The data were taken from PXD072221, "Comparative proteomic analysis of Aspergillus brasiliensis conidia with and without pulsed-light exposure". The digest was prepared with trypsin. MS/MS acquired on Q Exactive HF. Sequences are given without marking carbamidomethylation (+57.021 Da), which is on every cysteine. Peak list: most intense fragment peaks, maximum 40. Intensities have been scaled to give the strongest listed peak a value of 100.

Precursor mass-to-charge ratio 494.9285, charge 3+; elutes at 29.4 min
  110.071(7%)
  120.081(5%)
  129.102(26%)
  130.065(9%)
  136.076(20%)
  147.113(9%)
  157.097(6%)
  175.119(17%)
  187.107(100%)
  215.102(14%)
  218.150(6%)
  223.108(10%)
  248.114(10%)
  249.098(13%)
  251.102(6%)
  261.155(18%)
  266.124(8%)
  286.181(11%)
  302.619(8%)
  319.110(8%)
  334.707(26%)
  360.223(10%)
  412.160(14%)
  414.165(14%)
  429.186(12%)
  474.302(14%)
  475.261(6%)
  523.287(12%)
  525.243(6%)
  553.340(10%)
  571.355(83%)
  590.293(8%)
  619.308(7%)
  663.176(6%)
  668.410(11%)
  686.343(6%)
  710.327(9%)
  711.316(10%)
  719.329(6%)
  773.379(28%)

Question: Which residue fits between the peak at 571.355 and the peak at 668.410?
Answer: Observed difference: 97.055. Matching residue: proline (P). Residue mass: 97.053.

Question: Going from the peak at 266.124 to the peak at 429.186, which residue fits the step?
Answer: Delta = 163.062; match: tyrosine (Y) (residue mass 163.063).

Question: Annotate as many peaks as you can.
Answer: y1 (175.119), y4 (474.302), y5 (571.355), y5^2 (286.181), y6 (668.410), y6^2 (334.707), b2 (266.124), b3 (429.186), y5-H2O (553.340), b2-H2O (248.114), b2-NH3 (249.098), b3-NH3 (412.160), b4-NH3 (525.243), b6-H2O (710.327), b6-NH3 (711.316), H immonium (110.071), Y immonium (136.076)

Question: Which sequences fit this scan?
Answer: QHYLADSPPTVVR (99%)

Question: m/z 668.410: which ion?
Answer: It is y6 at m/z 668.410: the last 6 residues (PPTVVR), charge 1+.

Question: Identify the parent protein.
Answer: Dipeptidyl peptidase 3 (ASPBRDRAFT_44409, A0A1L9UIK4), residues 7 to 19.

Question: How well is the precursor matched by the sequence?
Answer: Referenced to the computed m/z of 494.9282, the error is +0.7 ppm.